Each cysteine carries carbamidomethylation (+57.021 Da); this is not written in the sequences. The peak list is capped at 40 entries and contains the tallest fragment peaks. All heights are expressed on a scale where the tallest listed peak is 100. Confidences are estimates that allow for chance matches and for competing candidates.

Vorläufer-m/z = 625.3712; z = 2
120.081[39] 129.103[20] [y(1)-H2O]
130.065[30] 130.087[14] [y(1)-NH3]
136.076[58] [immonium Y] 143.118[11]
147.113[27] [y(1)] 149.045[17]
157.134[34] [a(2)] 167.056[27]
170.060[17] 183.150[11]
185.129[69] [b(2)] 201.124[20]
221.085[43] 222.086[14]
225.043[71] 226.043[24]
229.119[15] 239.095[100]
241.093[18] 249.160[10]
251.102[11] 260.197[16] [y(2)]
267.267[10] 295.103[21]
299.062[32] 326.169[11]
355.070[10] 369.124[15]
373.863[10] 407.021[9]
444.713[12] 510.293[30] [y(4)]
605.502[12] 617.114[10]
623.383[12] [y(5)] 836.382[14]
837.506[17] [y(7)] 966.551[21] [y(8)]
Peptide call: IAVETIISYIK (0.99)
Mods: none
Chemical formula: C59H100N12O17
Backbone bonds with an ion: 7 of 10
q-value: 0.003
Observed mass: 1248.728 Da
Stretches of unproven order: I1-A2, T5-I6, S8-Y9

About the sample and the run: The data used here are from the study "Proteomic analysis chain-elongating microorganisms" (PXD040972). Recorded for this sample: organism: Clostridium kluyveri-dominated enrichment culture; material: cell pellet; medium: mineral medium. Digestion enzyme: trypsin. Fragment spectra were generated by HCD and measured on Q Exactive.